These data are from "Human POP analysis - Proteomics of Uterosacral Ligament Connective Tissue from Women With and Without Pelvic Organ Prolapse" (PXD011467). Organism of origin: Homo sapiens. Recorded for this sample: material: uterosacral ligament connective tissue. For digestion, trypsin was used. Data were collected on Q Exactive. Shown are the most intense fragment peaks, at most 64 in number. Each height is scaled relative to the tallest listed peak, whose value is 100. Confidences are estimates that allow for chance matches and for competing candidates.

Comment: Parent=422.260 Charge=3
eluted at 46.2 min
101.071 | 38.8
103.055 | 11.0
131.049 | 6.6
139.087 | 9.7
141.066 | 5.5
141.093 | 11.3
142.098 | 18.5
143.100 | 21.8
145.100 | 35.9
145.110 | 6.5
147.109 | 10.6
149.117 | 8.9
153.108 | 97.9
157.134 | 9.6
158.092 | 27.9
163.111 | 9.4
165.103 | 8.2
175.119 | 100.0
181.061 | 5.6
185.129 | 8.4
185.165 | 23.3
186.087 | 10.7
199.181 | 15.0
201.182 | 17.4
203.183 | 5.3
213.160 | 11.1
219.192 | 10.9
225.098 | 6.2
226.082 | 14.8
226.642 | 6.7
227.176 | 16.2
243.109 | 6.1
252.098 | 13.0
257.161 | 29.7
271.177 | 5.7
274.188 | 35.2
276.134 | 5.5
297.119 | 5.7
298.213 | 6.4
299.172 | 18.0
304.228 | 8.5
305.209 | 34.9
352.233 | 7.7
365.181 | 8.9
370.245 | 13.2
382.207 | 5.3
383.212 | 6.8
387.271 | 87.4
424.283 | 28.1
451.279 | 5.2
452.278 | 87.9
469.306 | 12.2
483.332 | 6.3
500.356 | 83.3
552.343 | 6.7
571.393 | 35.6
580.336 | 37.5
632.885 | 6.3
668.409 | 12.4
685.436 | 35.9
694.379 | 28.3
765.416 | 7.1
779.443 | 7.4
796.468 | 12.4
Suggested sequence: (+304.21)-FQNALLVR
Conf.: about even
Other possibilities: (+304.21)-FQNALIVR, about even
I/L variants: identical fragment masses.
Neutral mass: 1263.758 Da
Labelled peaks under the best match: y1 = 175.119, y2 = 274.188, y3 = 387.271, y4 = 500.356, y5 = 571.393, y6 = 685.436, b1 = 452.278, b2 = 580.336, b3 = 694.379, b4 = 765.416, y1-NH3 = 158.092, y2-NH3 = 257.161, y3-NH3 = 370.245, y4-NH3 = 483.332, y6-NH3 = 668.409, y7-NH3 = 796.468, a1 = 424.283, a2 = 552.343, precursor 2+ = 632.885, int AL-CO = 157.134, int AL = 185.129, int LV-CO = 185.165, int NA = 186.087, int LL-CO = 199.181, int LV = 213.160, int LL = 227.176, int QN = 243.109, int ALL = 298.213, int NAL = 299.172, imm. Q = 101.071